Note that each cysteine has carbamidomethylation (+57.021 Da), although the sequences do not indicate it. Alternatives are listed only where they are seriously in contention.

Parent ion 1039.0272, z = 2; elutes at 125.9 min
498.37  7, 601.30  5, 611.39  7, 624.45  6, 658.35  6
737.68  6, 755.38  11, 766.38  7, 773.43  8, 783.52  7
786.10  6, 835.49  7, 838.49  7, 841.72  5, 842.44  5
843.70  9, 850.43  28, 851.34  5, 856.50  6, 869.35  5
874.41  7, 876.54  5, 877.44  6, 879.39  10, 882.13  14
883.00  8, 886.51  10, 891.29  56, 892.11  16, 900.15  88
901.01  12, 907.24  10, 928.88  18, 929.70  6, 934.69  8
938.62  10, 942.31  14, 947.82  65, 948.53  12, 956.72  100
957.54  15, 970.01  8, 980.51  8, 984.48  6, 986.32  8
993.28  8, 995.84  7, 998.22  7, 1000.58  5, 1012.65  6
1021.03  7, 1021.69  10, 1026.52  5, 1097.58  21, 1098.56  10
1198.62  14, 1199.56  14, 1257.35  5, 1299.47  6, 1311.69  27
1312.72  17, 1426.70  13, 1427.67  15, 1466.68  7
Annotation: 879.39 (y8), 980.51 (y9 +T), 498.37 (b4), 611.39 (b5 +I), 783.52 (b7 +GD), 1026.52 (b9 +EN), 1097.58 (b10 +A), 1198.62 (b11 +T), 1311.69 (b12 +L), 1426.70 (b13 +D), 850.43 (b16++ +GTD), 900.15 (b17++ +V), 956.72 (b18++ +L), 755.38 (a7), 1098.56 (b10 M+1), 1312.72 (b12 M+1)
Likeliest peptide: RIVEIGDENATLDGTDVLF [near certain, 99%]
Molecular formula: C90H145N23O33
Monoisotopic mass: 2076.0375 Da
Precursor error: +1.1 ppm
Bonds covered: 11 of 18
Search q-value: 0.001
Protein's organism: Homo sapiens
Observed mass: 2076.040 Da

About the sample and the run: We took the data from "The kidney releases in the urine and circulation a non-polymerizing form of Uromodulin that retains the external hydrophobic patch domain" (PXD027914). This sample is of Homo sapiens origin. Recorded for this sample: method: Orbitrap Fusion Lumos, chymotrypsin digest, CID. The digestion used chymotrypsin. Fragmentation was carried out by CID. MS2 resolution: low (0.5 m/z tolerance).